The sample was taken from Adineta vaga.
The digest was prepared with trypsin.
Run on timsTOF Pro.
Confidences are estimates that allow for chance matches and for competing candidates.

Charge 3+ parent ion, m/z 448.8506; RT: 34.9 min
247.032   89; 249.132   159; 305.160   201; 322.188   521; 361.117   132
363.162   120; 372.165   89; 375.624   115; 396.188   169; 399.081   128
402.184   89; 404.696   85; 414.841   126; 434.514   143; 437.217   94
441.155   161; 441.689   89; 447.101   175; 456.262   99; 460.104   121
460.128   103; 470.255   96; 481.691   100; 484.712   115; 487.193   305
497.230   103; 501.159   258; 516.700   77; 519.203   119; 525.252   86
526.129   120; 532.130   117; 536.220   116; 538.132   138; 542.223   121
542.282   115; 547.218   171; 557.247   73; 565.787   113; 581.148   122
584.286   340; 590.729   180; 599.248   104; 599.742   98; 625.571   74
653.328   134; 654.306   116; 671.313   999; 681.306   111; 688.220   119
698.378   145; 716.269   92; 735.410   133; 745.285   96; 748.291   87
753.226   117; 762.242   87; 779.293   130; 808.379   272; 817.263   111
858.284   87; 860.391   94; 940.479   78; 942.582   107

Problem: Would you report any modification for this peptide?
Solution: Yes, this peptide has carbamidomethylation on C4.

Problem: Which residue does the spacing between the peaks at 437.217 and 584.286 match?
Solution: The residue mass of phenylalanine (F) is 147.068, which matches the gap of 147.069.

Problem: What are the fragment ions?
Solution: {"y2-17": 305.160, "y2": 322.188, "y6(2+)": 404.696, "y3": 437.217, "y7(2+)": 484.712, "internal HSFD": 487.193, "y8(2+)": 542.223, "y4": 584.286, "y9-17(2+)": 590.729, "y9(2+)": 599.248, "y5": 671.313, "y6": 808.379}

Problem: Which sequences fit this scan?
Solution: FNDC(cam)HSFDFR, 0.99

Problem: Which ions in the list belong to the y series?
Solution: y2, y3, y4, y5, y6, y7, y8 and y9.

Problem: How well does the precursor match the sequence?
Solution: From the calculated m/z, 448.8524, an error of -4.0 ppm follows.

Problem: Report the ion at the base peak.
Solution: You are looking at y5 at m/z 671.313, which corresponds to the last 5 residues (SFDFR), charge 1+.

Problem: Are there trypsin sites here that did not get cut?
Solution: Zero.